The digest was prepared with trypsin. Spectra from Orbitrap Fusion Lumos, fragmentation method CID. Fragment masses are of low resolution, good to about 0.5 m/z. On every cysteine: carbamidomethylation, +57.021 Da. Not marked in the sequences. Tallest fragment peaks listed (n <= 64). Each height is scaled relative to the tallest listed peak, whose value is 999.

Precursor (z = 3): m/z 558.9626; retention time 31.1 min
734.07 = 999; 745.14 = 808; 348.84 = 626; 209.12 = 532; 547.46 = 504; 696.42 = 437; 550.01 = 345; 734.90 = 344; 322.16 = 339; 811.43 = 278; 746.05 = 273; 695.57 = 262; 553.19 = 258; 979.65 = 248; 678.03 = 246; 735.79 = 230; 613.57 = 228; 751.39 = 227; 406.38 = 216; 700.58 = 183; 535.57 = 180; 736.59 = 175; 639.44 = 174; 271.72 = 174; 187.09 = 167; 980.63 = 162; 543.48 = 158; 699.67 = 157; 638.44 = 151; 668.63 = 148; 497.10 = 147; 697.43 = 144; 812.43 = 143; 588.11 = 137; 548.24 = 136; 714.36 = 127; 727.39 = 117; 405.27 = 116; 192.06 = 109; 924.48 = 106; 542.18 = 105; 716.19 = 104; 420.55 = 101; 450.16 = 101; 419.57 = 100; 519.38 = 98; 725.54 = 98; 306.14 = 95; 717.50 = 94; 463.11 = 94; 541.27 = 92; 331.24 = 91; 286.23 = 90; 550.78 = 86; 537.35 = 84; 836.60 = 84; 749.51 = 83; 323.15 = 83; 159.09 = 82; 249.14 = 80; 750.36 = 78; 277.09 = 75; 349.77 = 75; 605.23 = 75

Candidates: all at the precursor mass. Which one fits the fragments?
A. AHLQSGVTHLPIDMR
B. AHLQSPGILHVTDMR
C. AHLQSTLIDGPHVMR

C
Matches (b and y ions) = 8 for A, 7 for B and 21 for C.

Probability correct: 99%
Identified fragments:
- b2+, 209.12
- y2+, 306.14
- b3+, 322.16
- y6++, 348.84
- y3+, 405.27
- y7++, 406.38
- b4+, 450.16
- y8++, 463.11
- y14+++, 535.57
- b5+, 537.35
- y4+, 542.18
- precursor-H2O+++, 553.19
- y11-NH3++, 605.23
- y11++, 613.57
- b6+, 638.44
- y5+, 639.44
- y6+, 696.42
- y6+ 13C, 697.43
- y13++, 734.07
- y7+, 811.43
- y7+ 13C, 812.43
- y8+, 924.48
- b9+, 979.65
- b9+ 13C, 980.63